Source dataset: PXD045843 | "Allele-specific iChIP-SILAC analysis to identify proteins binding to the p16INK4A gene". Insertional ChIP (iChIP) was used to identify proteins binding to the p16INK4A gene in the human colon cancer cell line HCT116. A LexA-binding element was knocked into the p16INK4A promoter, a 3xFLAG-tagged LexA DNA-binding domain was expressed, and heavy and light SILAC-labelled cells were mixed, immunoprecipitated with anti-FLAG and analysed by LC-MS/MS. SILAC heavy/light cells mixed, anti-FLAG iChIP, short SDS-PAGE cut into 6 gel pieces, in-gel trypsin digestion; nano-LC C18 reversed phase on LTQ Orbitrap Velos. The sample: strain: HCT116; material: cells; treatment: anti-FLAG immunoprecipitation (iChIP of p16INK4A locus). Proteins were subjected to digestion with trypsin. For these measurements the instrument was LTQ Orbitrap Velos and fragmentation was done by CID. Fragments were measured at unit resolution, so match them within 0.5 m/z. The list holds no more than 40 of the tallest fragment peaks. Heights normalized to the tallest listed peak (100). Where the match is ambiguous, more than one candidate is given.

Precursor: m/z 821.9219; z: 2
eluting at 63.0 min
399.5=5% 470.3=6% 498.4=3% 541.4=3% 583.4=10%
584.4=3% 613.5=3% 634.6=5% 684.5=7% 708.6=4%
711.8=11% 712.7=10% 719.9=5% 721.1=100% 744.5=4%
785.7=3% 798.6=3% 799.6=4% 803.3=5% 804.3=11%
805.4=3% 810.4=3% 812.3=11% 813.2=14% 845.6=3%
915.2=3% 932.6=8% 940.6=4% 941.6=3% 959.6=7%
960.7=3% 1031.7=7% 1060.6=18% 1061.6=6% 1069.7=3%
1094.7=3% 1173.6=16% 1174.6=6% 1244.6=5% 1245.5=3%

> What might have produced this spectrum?
SDPGLLTNTMDVFVK[Label:13C(6)] [0.99]

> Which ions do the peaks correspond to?
721.1 = y13++, 1060.6 = y9, 1173.6 = y10, 813.2 = p-H2O++, 583.4 = b6, 959.6 = y8, 684.5 = b7, 470.3 = b5, 1061.6 = y9 isotope, 1174.6 = y10 isotope, 1244.6 = b12, 399.5 = y3, 744.5 = y6, 798.6 = b8, 1245.5 = b12 isotope, 584.4 = b6 isotope, 845.6 = y7, 613.5 = y5, 498.4 = y4, 960.7 = y8 isotope

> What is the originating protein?
DNA-dependent protein kinase catalytic subunit (PRKDC, P78527), residues 3993 to 4007.